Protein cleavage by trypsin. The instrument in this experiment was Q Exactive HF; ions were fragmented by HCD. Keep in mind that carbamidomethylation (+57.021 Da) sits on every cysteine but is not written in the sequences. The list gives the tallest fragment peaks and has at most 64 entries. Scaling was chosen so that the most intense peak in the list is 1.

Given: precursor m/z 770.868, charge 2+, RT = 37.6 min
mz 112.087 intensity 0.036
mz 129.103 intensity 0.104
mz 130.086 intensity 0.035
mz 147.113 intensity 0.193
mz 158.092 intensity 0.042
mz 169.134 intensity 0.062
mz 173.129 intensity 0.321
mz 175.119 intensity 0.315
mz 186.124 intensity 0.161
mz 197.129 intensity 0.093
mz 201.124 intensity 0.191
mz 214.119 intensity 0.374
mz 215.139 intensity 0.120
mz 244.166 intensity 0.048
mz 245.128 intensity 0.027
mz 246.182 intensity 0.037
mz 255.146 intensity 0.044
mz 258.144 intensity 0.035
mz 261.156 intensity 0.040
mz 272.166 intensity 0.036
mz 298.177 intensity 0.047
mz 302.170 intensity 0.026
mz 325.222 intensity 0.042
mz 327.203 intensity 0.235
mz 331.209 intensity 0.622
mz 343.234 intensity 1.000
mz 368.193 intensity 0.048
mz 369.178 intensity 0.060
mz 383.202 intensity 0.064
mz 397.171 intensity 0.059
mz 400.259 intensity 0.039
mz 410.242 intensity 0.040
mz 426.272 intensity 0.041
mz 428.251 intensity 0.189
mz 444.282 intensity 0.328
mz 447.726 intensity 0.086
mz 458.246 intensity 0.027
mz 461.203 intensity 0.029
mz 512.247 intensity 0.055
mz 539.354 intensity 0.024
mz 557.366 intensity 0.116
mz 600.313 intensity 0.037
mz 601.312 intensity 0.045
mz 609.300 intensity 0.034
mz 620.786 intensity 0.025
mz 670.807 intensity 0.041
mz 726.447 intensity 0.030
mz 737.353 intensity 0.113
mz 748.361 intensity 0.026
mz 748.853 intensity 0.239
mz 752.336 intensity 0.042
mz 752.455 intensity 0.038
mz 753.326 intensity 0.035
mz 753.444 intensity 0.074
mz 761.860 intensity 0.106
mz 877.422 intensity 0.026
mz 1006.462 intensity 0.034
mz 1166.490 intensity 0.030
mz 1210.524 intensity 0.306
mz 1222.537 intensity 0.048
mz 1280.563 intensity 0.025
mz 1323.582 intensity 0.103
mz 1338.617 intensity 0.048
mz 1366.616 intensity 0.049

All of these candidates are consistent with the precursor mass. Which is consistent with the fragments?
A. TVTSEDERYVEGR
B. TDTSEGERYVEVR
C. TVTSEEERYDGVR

Option: C; peptide: TVTSEEERYDGVR. The b and y ion matches total 6 for A, 2 for B and 11 for C.

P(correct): 0.99
Assigned peaks:
- 112.087: imm R-NH3
- 158.092: y1-NH3
- 173.129: a2
- 175.119: y1
- 201.124: b2
- 302.170: b3
- 331.209: y3
- 383.202: y6++
- 447.726: y7++
- 512.247: y8++
- 609.300: y5
- 670.807: y11++
- 761.860: precursor-H2O++
- 877.422: y7-NH3
- 1006.462: y8-NH3
- 1210.524: b10
- 1222.537: y10-NH3
- 1323.582: y11-NH3
- 1338.617: a12
- 1366.616: b12